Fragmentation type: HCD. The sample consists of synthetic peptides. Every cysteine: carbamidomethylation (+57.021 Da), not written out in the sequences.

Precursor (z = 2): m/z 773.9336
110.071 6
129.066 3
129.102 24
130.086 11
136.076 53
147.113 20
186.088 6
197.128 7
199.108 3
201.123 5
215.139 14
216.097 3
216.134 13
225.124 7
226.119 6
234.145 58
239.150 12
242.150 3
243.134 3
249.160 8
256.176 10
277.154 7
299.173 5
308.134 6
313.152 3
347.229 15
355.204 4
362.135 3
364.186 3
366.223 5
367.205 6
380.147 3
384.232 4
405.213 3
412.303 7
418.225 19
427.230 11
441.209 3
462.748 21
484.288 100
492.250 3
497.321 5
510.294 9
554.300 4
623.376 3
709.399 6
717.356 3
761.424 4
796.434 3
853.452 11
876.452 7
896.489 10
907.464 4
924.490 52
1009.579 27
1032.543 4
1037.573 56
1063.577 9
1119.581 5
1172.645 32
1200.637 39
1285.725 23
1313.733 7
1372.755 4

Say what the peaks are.
147.11 → y1
234.15 → y2
347.23 → y3
510.29 → y4
623.38 → y5
1063.58 → y10
256.18 → b2
484.29 → b4
709.40 → b6
796.43 → b7
853.45 → b8
427.23 → b8^2+
924.49 → b9
462.75 → b9^2+
1037.57 → b10
1200.64 → b11
1313.73 → b12
129.10 → y1-H2O
130.09 → y1-NH3
216.13 → y2-H2O
239.15 → b2-NH3
418.23 → b8-H2O^2+
907.46 → b9-NH3
896.49 → a9
1009.58 → a10
1172.65 → a11
1285.73 → a12
129.07 → internal-GA
201.12 → internal-IS
216.10 → internal-QS
226.12 → internal-PQ
242.15 → internal-GAL
249.16 → internal-LY-CO
277.15 → internal-LY
313.15 → internal-PQS
364.19 → internal-YIS
405.21 → internal-GALY
441.21 → internal-PQSGA
136.08 → imm Y

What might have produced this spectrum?
VRLDPQSGALYISK, probability 99%